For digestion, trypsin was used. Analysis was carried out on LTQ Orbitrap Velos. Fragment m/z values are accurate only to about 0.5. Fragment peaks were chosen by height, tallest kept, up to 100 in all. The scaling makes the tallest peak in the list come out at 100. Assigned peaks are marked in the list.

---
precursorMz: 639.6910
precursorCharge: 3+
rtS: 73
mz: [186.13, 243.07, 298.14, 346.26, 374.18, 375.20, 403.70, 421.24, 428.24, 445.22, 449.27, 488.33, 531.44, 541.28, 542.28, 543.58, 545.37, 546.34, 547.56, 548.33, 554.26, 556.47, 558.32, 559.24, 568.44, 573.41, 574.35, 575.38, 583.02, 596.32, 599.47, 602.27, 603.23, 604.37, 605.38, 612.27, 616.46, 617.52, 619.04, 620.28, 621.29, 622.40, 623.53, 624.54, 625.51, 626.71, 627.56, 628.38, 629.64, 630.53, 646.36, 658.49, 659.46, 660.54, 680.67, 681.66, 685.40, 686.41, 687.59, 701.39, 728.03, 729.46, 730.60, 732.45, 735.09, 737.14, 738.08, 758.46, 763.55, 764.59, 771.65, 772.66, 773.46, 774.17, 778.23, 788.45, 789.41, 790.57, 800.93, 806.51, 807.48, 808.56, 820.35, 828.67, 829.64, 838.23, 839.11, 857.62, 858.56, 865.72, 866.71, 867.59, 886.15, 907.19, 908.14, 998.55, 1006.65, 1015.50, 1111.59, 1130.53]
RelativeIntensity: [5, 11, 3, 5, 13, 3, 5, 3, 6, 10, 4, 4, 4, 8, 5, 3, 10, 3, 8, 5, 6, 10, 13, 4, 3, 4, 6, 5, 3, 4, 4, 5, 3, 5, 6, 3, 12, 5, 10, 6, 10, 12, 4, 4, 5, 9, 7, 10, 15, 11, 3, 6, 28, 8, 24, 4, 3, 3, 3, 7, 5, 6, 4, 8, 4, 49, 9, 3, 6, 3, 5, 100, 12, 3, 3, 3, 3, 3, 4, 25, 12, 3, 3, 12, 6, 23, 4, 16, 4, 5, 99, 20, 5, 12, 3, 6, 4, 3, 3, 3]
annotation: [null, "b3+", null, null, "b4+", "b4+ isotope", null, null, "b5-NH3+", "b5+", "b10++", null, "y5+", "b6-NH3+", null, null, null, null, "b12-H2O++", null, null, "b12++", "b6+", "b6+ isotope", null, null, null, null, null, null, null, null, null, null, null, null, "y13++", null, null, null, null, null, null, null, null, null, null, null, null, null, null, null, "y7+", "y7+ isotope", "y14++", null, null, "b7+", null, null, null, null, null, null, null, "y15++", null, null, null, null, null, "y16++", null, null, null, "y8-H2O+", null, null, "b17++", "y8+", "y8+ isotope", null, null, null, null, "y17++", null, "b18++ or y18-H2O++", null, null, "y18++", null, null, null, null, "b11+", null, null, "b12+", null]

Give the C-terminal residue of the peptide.
Lysine [K].

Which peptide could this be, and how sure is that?
NAGMALKPGGTLFGATILGK [confident, 99%]

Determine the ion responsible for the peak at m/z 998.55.
For m/z 998.55, the assignment is b11+: the first 11 residues (NAGMALKPGGT), charge 1+.

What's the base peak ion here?
For m/z 772.66, the assignment is y16++: the last 16 residues (ALKPGGTLFGATILGK), charge 2+.

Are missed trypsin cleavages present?
No, none.

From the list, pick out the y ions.
y5, y7, y8, y13, y14, y15, y16, y17 and y18.